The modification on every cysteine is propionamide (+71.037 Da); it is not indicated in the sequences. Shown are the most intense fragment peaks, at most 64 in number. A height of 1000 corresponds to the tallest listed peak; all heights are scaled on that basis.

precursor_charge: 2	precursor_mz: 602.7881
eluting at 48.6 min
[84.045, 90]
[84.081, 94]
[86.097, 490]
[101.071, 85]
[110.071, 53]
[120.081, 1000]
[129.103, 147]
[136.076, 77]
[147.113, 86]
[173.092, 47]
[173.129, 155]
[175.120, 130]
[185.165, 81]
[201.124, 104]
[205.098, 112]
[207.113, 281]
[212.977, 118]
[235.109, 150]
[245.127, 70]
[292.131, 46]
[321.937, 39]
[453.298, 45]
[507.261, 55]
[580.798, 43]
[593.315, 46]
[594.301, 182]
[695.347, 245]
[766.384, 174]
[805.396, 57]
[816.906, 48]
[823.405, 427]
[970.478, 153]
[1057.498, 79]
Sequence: FSFGATSNFAR
Match probability: 99%
Modifications: none | Molecular formula: C55H77N15O16 | Calculated monoisotopic mass: 1203.5673 Da | Error: -4.7 ppm | Explained intensity: 63% | Bonds covered: 8 of 10 | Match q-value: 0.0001 | Organism: Bos taurus | Precursor neutral mass: 1203.562 Da | Stretches of unproven order: N8-A10
Ion assignments: 175.120 [y1] | 507.261 [y4] | 594.301 [y5] | 695.347 [y6] | 766.384 [y7] | 823.405 [y8] | 970.478 [y9] | 1057.498 [y10] | 235.109 [b2] | 805.396 [y8-H2O] | 207.113 [a2] | 173.092 [int. AT] | 205.098 [int. FG] | 292.131 [int. SFG] | 120.081 [Imm-F]

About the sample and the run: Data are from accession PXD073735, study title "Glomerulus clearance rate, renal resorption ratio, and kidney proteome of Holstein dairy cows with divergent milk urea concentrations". The biological source of the sample is Bos taurus. The sample: strain: German Holstein; material: kidney cortex and medulla; medium: total mixed ration, 15% crude protein. Digestion protease: trypsin. Measured on Q Exactive HF.